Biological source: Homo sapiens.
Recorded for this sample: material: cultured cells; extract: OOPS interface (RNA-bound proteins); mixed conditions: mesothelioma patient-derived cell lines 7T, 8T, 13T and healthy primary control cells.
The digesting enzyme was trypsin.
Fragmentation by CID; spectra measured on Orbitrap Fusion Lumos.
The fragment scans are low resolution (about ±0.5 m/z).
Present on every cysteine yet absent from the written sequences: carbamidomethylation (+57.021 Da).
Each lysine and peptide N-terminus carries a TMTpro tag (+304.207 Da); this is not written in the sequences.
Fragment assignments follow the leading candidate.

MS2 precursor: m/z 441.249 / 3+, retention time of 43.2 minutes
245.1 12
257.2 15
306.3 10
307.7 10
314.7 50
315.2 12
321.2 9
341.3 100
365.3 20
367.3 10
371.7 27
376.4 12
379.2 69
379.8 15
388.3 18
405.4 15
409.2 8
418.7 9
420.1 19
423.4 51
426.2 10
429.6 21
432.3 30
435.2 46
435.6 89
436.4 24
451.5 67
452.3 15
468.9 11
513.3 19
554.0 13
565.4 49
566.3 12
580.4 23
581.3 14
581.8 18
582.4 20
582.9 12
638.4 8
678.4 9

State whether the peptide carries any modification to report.
The answer is no.

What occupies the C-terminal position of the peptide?
Lysine (K)

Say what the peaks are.
307.7 b3^2+, 371.7 b5^2+, 423.4 y5^2+, 435.6 precursor-18^3+, 451.5 y1, 452.3 y1 iso1, 580.4 y2

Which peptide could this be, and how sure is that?
DGHAGEK (0.95)

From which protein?
Collagen alpha-4(IV) chain (COL4A4, P53420), residues 589 to 595.

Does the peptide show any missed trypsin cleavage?
None.

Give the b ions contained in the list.
b3 and b5.

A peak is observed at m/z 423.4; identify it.
That peak, m/z 423.4, is y5^2+: the last 5 residues (HAGEK), charge 2+.